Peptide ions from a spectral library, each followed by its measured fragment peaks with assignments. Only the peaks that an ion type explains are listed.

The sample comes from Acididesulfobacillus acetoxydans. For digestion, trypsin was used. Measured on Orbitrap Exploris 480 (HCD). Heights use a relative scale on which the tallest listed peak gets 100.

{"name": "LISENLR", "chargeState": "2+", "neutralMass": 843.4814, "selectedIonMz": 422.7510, "ions": {"175.120": [10, "y1"], "199.182": [44, "a2"], "217.084": [2, "int. SE"], "227.177": [6, "b2"], "331.128": [2, "int. SEN"], "385.220": [2, "y3-NH3"], "402.249": [5, "y3"], "531.293": [5, "y4"], "600.313": [2, "y5-H2O"], "601.300": [3, "y5-NH3"], "618.324": [100, "y5"], "713.395": [2, "y6-H2O"], "731.409": [15, "y6"]}}
Assignment confidence: very high, 98%